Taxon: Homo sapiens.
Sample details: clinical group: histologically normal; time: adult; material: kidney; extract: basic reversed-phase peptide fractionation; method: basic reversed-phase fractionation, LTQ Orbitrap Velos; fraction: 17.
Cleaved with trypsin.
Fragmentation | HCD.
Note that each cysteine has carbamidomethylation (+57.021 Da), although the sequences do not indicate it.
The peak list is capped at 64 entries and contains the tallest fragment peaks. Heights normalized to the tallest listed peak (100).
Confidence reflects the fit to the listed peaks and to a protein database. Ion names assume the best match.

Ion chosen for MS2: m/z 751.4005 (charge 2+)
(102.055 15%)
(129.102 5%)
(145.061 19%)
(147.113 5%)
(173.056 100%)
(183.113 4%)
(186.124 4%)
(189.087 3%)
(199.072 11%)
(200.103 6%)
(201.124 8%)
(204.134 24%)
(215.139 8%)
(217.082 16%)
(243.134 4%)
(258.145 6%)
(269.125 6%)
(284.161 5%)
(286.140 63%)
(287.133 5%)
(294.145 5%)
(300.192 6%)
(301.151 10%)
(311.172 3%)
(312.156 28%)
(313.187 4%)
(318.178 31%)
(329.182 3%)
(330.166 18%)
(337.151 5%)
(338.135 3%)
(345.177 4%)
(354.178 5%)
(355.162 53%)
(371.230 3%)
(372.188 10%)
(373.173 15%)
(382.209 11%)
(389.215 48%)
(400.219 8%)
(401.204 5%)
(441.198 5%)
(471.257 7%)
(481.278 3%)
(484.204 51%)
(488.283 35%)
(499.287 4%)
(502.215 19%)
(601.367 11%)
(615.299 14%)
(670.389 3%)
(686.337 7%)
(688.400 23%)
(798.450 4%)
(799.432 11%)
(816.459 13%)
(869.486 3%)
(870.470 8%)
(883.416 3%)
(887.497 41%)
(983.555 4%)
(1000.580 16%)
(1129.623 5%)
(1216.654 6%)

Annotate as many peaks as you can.
102.055 is imm. E; 129.102 is y1-H2O; 145.061 is a1; 147.113 is y1; 173.056 is b1; 183.113 is internal-LS-H2O; 186.124 is y2-H2O; 189.087 is internal-SE-CO; 199.072 is internal-SE-H2O; 200.103 is internal-AQ; 201.124 is internal-LS; 204.134 is y2; 215.139 is internal-EI-CO; 217.082 is internal-SE; 243.134 is internal-EI; 258.145 is a2; 269.125 is internal-AQS-H2O; 286.140 is b2; 287.133 is internal-AQS; 300.192 is internal-SIV; 301.151 is y3-NH3; 311.172 is internal-QSI-H2O; 312.156 is internal-LSE-H2O; 313.187 is internal-IAQ; 318.178 is y3; 329.182 is internal-QSI; 330.166 is internal-LSE; 345.177 is a3; 355.162 is b3-H2O; 371.230 is internal-SIVA; 372.188 is y4-NH3; 373.173 is b3; 389.215 is y4; 400.219 is y8-NH3^2+; 401.204 is internal-SEIA; 471.257 is y5-NH3; 484.204 is b4-H2O; 488.283 is y5; 502.215 is b4; 601.367 is y6; 615.299 is b5; 670.389 is y7-H2O; 686.337 is b6; 688.400 is y7; 798.450 is y8-H2O; 799.432 is y8-NH3; 816.459 is y8; 869.486 is y9-H2O; 870.470 is y9-NH3; 883.416 is b8-H2O; 887.497 is y9; 983.555 is y10-NH3; 1000.580 is y10; 1129.623 is y11; 1216.654 is y12

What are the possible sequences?
- (carb)-ELSEIAQSIVANGK (confidence 99%)

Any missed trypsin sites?
Zero.

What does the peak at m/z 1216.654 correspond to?
At m/z 1216.654 the ion is y12, which denotes the last 12 residues (SEIAQSIVANGK), charge 1+.

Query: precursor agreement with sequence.
With a calculated m/z of 751.3965, the error comes to +5.4 ppm.